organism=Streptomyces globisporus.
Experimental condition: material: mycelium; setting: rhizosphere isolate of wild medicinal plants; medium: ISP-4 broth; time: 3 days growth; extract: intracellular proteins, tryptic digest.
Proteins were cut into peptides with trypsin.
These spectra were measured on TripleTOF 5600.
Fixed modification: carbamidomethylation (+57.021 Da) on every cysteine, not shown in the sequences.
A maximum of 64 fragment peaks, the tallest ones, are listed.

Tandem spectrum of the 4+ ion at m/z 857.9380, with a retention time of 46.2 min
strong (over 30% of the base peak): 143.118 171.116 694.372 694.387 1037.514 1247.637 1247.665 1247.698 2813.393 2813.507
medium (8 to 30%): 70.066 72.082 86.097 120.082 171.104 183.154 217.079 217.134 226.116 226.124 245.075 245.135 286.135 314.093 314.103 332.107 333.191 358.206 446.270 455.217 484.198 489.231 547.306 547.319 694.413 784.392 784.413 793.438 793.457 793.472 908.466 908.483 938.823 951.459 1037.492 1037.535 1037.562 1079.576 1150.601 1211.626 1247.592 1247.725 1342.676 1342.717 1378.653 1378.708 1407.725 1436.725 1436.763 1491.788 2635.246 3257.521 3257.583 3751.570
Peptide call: AVDESIPQPERDVEKPFLMPIEDVFTITGR
P(correct): 0.99
Formula: C153H242N38O49S; Precursor mass error: -3.0 ppm; Explained intensity: 45%; From protein: Elongation factor Tu (tuf, A0ABN8UYK9); Organism: Streptomyces globisporus; Precursor neutral mass: 3427.723 Da
Ion assignments: 333.19 y3+, 446.27 y4+, 547.32 y5+, 694.39 y6+, 793.46 y7+, 908.48 y8+, 1037.54 y9+, 1150.60 y10+, 1247.67 y11+, 1378.71 y12+, 1491.79 y13+, 1407.73 y24++, 938.82 y24+++, 171.12 b2+, 286.14 b3+, 1436.73 b13+, 1037.56 y18-H2O++, 484.20 b5-H2O+, 143.12 a2+, 245.08 int DE, 332.11 int DES, 455.22 int PIED, 70.07 immonium P, 72.08 immonium V, 86.10 immonium L/I, 120.08 immonium F